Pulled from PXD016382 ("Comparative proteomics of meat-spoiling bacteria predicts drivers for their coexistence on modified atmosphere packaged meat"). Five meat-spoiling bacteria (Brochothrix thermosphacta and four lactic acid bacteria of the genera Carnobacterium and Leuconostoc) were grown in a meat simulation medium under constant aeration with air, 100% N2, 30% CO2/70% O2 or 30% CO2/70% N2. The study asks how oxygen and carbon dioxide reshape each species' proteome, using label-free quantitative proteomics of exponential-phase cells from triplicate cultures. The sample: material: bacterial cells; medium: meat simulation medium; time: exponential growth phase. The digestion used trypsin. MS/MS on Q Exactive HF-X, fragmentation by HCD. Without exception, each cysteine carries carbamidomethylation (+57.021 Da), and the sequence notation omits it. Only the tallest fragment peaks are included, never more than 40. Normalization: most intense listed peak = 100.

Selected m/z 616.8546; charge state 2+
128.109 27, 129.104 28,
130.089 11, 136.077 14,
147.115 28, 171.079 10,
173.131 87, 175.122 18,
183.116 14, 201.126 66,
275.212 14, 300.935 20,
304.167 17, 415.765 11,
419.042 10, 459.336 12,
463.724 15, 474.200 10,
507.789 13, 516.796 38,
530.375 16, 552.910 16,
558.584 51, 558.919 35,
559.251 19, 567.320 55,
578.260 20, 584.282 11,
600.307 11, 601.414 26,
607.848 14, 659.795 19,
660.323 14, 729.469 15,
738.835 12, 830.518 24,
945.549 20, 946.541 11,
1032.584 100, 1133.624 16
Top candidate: VTSDTQAAALKK - 99%
PTMs: none | Theoretical neutral mass: 1231.6772 Da | Mass error: +14.1 ppm | Cleavages seen: 10 of 11 | Protein: peptidylprolyl isomerase (BTBSAS_90081, A0A1D2KYS8) | Order not fixed by the main ion series: A9-L10
Identified fragments: 147.115 (y(1)); 275.212 (y(2)); 459.336 (y(4)); 530.375 (y(5)); 601.414 (y(6)); 729.469 (y(7)); 830.518 (y(8)); 415.765 (y(8)^2+); 945.549 (y(9)); 1032.584 (y(10)); 516.796 (y(10)^2+); 1133.624 (y(11)); 567.320 (y(11)^2+); 201.126 (b(2)); 129.104 (y(1)-18); 130.089 (y(1)-17); 507.789 (y(10)-18^2+); 183.116 (b(2)-18); 173.131 (a(2)); 607.848 (parent-18^2+)